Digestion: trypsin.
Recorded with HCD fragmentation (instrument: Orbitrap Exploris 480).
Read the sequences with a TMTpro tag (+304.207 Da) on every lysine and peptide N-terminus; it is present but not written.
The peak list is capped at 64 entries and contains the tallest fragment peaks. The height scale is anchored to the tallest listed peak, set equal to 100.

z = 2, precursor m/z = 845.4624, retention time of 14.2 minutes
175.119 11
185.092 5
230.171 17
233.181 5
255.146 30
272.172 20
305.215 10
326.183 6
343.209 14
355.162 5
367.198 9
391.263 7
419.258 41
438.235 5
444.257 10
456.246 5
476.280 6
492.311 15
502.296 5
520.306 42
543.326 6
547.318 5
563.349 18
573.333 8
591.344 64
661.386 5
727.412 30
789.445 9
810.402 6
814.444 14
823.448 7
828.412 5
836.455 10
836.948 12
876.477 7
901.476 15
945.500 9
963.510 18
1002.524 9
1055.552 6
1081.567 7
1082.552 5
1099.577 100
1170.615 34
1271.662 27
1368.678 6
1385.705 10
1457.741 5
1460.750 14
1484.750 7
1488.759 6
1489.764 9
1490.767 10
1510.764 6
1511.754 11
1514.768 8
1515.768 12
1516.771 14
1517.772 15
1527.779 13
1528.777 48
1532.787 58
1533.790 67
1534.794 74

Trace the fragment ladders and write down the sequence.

Precursor record: m/z 845.4624 | charge 2+ | neutral mass 1688.910 Da.

y ions, from the C-terminus, starting at water plus a proton (19.018):
y1 175.119: +156.101 = R
y2 272.172: +97.053 = P
y3 343.209: +71.037 = A
y4 444.257: +101.048 = T
y5 543.326: +99.069 = V
y7 727.412: +184.086 = a gap that could be P + S
y8 814.444: +87.032 = S
y9 901.476: +87.032 = S
y10 1002.524: +101.048 = T
y11 1099.577: +97.053 = P
y12 1170.615: +71.038 = A
y13 1271.662: +101.047 = T
Last y ion to MH+: 418.26 = N with the terminal +304.21

The b series goes from the N-terminus, and its starting value is a proton (1.007):
b1 419.258: +418.251 = N with the terminal +304.21
b2 520.306: +101.048 = T
b3 591.344: +71.038 = A
b5 789.445: +198.101 = a gap that could be P + T
b6 876.477: +87.032 = S
b7 963.510: +87.033 = S

From these steps alone: NTAPTSS<184.086>VTAPR.

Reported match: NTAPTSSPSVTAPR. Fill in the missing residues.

184.086 = PS (calculated 184.085)
Its calculated mass is 1688.902 Da, and the precursor gives 1688.910.

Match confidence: 0.99
Peak annotations: y1+ +R at 175.119, y2+ +P at 272.172, y3+ +A at 343.209, y4+ +T at 444.257, y5+ +V at 543.326, y7+ +PS at 727.412, y8+ +S at 814.444, y9+ +S at 901.476, y10+ +T at 1002.524, y11+ +P at 1099.577, y12+ +A at 1170.615, y13+ +T at 1271.662, b1+ +N at 419.258, b2+ +T at 520.306, b3+ +A at 591.344, b5+ +PT at 789.445, b6+ +S at 876.477, b7+ +S at 963.510, y2-NH3+ at 255.146, y3-NH3+ at 326.183, y11-H2O+ at 1081.567, y11-NH3+ at 1082.552, b2-H2O+ at 502.296, b3-H2O+ at 573.333, b7-H2O+ at 945.500, a1+ at 391.263, a2+ at 492.311, a3+ at 563.349, p-H2O++ at 836.455, p-NH3++ at 836.948, internal-SP at 185.092, internal-PSVTA at 456.246, intact tag at 305.215